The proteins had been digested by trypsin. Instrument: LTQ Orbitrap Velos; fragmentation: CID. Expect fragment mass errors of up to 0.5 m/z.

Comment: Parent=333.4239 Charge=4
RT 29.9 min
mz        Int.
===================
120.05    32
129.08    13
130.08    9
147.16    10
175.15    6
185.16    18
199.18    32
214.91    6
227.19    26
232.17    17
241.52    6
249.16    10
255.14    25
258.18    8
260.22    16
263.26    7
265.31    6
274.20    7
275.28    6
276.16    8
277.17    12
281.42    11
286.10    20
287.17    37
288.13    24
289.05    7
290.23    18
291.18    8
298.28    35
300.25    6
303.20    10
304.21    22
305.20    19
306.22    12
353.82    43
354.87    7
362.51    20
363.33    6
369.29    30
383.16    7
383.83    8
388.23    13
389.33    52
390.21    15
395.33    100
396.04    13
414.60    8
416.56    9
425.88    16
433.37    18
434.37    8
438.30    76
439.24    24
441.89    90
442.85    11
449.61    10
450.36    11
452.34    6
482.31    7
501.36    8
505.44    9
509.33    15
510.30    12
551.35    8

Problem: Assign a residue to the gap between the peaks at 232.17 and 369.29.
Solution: They sit 137.12 apart, and that matches histidine (H) (residue mass 137.06).

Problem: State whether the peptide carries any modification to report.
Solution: Yes, the peptide has propionamide on C4.

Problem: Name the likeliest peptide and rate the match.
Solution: FREC[Propionamide]ELIHGR
Confidence: strong, 90%

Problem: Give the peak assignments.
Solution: {"120.05": "immonium F", "175.15": "y1", "199.18": "y5+++", "232.17": "y2", "276.16": "a2", "287.17": "b2-NH3", "298.28": "y5++", "304.21": "b2 or b4++", "369.29": "y3", "395.33": "y9+++", "433.37": "b3", "482.31": "y4"}

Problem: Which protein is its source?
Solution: Chlorophyll a-b binding protein CP29.1, chloroplastic (LHCB4.1, Q07473), residues 136 to 145 (not unique: other genes encoding it, 6).

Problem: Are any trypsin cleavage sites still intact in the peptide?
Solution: 1 missed, following R2.